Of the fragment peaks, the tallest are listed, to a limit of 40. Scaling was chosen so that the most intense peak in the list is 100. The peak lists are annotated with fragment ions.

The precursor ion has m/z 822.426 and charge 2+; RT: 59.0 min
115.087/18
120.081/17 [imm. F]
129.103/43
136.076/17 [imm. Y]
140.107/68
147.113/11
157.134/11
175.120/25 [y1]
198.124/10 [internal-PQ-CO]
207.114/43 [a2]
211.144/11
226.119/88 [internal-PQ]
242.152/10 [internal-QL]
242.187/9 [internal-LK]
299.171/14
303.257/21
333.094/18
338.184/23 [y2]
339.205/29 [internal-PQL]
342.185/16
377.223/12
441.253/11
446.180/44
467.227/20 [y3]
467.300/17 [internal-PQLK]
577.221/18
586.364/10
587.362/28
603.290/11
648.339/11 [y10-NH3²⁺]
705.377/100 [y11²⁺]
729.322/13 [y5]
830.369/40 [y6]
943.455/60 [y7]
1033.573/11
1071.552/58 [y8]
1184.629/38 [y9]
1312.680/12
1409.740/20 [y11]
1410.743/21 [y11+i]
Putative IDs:
1) SFPQLKLTFDEYR (0.99)
Elemental formula: C77H114N18O22 | Monoisotopic mass: 1642.8355 Da | Matched intensity: 63% | Cleavages seen: 9 of 12 | Protein match: Annexin A3 (ANXA3, P12429) | Protein's organism: Homo sapiens | Stretches of unproven order: S1-F2, P3-Q4, F9-D10

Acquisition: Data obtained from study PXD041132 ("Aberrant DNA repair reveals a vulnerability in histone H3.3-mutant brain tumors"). Species sampled: Homo sapiens. Conditions of this sample: strain: U2OS; material: cells (histone gel bands from total extract). Digestion was done with trypsin. Instrument: Q Exactive HF; fragmentation: HCD.